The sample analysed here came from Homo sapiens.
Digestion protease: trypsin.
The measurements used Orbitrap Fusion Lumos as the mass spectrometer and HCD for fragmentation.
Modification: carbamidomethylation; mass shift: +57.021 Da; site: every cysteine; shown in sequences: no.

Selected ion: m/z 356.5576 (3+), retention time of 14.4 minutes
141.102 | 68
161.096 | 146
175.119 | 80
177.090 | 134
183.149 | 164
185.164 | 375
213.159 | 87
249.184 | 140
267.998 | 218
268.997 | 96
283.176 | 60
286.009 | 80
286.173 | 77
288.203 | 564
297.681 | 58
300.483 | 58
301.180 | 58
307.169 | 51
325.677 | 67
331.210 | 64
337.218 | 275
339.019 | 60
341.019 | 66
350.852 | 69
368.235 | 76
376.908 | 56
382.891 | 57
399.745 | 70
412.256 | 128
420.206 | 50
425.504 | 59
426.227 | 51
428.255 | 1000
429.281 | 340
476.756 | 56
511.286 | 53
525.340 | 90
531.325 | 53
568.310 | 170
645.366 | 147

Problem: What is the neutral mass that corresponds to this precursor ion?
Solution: Computed: 1066.651 Da. Method: (m/z − 1.00728) × 3.

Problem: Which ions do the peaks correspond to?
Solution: 175.119: y1 +R; 288.203: y2 +I; 645.366: y4 +K[GG]D; 428.255: y6(2+) +PI; 213.159: b2 +IV; 185.164: a2; 568.310: internal PIK[GG]D

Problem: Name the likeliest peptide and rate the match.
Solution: IVPIK[GG]DIR (prob. 95%)

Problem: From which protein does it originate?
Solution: Insulin-degrading enzyme (IDE, P14735), residues 304 to 311.